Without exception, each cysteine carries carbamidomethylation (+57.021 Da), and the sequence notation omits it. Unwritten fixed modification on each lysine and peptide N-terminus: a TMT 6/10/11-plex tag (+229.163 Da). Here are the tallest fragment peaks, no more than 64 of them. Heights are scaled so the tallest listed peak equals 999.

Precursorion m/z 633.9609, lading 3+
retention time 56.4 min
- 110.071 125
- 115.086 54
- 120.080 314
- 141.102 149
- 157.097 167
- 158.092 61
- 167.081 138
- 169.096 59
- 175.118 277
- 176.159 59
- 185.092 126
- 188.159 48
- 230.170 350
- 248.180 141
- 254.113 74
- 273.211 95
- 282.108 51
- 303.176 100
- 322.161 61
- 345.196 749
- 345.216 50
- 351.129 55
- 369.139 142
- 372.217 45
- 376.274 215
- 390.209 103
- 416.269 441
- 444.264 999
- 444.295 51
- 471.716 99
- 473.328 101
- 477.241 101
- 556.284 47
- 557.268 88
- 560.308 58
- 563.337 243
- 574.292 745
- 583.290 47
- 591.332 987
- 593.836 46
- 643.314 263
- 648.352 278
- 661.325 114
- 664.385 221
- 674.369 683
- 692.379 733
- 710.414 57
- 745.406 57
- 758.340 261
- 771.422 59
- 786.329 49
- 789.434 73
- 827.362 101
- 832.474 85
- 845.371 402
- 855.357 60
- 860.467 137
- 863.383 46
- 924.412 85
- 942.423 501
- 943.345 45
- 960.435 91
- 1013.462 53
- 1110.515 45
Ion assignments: 175.118 is y1; 303.176 is y2; 390.209 is y3; 477.241 is y4; 574.292 is y5; 943.345 is y8; 345.196 is b1; 444.264 is b2; 591.332 is b3; 692.379 is b4; 789.434 is b5; 860.467 is b6; 158.092 is y1-NH3; 556.284 is y5-H2O; 557.268 is y5-NH3; 643.314 is y6-H3PO4; 322.161 is y6-H3PO4++; 758.340 is y7-H3PO4; 845.371 is y8-H3PO4; 942.423 is y9-H3PO4; 471.716 is y9-H3PO4++; 1013.462 is y10-H3PO4; 1110.515 is y11-H3PO4; 674.369 is b4-H2O; 771.422 is b5-H2O; 416.269 is a2; 563.337 is a3; 664.385 is a4; 832.474 is a6; 141.102 is internal-PA-CO; 157.097 is internal-PS-CO; 167.081 is internal-PS-H2O; 169.096 is internal-PA; 185.092 is internal-PS; 120.080 is immonium F; 230.170 is cleaved tag
Leading candidate: DVFTPAPSDS[Phospho]PSSQR (0.98)
Precursor error: -0.3 ppm
Backbone bonds with an ion: 12 of 14
Protein match: Sodium/hydrogen exchanger 1 (SLC9A1, P19634)
Protein's organism: Homo sapiens
Peptide ends: one end was not made by the enzyme
Order not shown by the fragments: S8-S10

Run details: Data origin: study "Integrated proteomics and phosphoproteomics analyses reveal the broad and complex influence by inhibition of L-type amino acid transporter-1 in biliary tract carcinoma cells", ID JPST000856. The sample was obtained from Homo sapiens. The sample: strain: KKU-213; material: biliary tract cancer cells; extract: IMAC phosphopeptide enrichment. The digest was prepared with trypsin. For these measurements the instrument was Q Exactive.